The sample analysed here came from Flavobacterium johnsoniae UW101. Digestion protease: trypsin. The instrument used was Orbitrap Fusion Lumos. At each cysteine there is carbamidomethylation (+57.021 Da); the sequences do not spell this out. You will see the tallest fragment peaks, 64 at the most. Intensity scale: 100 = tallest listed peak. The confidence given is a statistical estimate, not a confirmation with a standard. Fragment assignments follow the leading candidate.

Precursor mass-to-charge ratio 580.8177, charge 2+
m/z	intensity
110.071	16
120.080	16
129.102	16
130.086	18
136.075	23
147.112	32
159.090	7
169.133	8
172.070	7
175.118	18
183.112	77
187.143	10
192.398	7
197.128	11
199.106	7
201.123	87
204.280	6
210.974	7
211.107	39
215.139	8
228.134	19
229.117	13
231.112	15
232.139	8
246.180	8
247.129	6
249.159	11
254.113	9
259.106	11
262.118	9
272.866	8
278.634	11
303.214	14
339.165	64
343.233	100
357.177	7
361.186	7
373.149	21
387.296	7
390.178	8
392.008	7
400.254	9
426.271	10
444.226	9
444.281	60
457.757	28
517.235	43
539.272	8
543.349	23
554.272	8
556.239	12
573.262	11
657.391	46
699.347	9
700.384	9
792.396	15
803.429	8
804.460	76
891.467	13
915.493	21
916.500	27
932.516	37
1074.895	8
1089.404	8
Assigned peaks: 147.112 [y1 +K] | 246.180 [y2 +V] | 343.233 [y3 +P] | 444.281 [y4 +T] | 543.349 [y5 +V] | 657.391 [y6 +N] | 804.460 [y7 +F] | 932.516 [y8 +Q] | 229.117 [b2 +EV] | 357.177 [b3 +Q] | 129.102 [y1-H2O] | 130.086 [y1-NH3] | 426.271 [y4-H2O] | 915.493 [y8-NH3] | 457.757 [y8-H2O^2] | 211.107 [b2-H2O] | 339.165 [b3-H2O] | 699.347 [b6-H2O] | 201.123 [a2] | 169.133 [internal-PV-CO] | 197.128 [internal-PV] | 199.106 [internal-TP] | 228.134 [internal-VQ] | 262.118 [internal-FN] | 361.186 [internal-FNV] | 390.178 [internal-QFN] | 120.080 [F immonium]
ID: EVQFNVTPVK (99%)
Mods: none | Share of listed intensity explained: 61% | Protein's organism: Flavobacterium johnsoniae | Specificity: one end was not made by the enzyme | Order not shown by the fragments: E1-V2